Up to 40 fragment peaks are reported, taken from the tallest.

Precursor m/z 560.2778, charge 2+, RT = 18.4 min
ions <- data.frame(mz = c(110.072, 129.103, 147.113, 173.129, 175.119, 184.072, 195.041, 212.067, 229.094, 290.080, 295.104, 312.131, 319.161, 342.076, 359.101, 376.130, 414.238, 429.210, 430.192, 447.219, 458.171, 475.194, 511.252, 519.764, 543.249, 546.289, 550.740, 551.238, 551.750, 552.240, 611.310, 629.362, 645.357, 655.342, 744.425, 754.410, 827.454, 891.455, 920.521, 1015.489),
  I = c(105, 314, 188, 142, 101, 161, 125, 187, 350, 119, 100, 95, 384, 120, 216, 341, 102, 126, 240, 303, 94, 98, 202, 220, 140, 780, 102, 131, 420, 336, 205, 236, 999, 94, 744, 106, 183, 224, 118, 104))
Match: NNM[Oxidation]VVVQGDK, probability 0.99
PTMs: oxidation on M3
Molecular formula: C45H78N14O17S
Calculated monoisotopic mass: 1118.5390 Da
Matched intensity: 61%
Cleavages seen: 7 of 9
From protein: Titin (TTN, Q8WZ42)
Fragment annotation: 147.113 y1, 319.161 y3, 447.219 y4, 546.289 y5, 645.357 y6, 744.425 y7, 891.455 y8, 229.094 b2, 376.130 b3, 475.194 b4, 129.103 y1-H2O, 429.210 y4-H2O, 430.192 y4-NH3, 212.067 b2-NH3, 312.131 b3-CH4SO, 359.101 b3-NH3, 458.171 b4-NH3

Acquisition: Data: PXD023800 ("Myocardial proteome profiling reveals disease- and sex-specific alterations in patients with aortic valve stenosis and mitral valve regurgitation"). The sample is from Homo sapiens. The sample: run type: pooled QC; method: Q Exactive HF-X, label-free data-dependent acquisition, unfractionated. For digestion, trypsin was used. Fragmentation | HCD.